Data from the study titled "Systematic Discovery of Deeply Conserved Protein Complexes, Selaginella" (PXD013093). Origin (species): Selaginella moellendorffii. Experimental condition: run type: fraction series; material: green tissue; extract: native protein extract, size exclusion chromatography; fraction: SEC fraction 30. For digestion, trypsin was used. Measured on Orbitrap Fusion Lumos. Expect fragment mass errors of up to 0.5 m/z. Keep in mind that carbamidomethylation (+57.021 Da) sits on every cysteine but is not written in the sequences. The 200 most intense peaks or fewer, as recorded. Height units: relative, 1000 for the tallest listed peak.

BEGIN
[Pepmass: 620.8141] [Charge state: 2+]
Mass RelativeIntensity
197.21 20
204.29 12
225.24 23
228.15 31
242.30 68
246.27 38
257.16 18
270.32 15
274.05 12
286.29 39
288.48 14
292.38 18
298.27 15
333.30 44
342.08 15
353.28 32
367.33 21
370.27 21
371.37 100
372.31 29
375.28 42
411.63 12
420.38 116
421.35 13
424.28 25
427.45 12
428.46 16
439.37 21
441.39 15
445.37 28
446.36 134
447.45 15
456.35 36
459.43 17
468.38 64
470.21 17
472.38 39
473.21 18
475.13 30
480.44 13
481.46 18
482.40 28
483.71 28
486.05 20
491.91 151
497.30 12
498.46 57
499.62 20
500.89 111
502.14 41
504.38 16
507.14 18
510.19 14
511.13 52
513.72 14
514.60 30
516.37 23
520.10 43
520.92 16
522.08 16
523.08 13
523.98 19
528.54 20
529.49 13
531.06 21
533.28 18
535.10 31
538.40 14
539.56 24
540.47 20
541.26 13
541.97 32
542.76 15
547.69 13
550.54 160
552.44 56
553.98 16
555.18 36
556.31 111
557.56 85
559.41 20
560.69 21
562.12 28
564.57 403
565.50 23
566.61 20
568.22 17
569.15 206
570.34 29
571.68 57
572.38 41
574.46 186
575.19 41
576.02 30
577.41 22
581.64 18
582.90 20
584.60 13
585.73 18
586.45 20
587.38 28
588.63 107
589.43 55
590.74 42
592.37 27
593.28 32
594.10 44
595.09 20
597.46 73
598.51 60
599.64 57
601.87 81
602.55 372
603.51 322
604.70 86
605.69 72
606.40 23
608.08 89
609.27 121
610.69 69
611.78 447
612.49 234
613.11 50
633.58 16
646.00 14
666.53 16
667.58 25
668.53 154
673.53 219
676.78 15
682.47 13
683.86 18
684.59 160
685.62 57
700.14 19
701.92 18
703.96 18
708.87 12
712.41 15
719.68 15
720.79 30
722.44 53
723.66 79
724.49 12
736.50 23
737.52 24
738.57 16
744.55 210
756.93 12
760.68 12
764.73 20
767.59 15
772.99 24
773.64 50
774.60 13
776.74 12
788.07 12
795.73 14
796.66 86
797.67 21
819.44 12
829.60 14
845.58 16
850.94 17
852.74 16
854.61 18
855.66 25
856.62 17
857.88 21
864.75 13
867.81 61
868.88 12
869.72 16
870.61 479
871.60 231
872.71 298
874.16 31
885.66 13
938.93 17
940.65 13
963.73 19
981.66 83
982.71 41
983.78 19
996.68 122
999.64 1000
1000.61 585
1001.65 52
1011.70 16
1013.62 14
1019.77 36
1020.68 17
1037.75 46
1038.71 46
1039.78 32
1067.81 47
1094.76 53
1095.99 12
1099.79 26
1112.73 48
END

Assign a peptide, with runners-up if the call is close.
LKEWSETYGK, 99%

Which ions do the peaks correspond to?
* 225.24 = b2-17
* 242.30 = b2
* 353.28 = b3-18
* 367.33 = y3
* 371.37 = b3
* 372.31 = b3 13C
* 468.38 = y4
* 557.56 = b4
* 564.57 = y9^2
* 597.46 = y5
* 611.78 = prec-18^2
* 684.59 = y6
* 685.62 = y6 13C
* 773.64 = b6
* 774.60 = b6 13C
* 870.61 = y7
* 871.60 = y7 13C
* 981.66 = y8-18
* 999.64 = y8
* 1000.61 = y8 13C
* 1037.75 = b8
* 1094.76 = b9

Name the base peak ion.
That's y8 at m/z 999.64, in other words the last 8 residues (EWSETYGK), charge 1+.

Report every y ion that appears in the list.
y3, y4, y5, y6, y7, y8 and y9.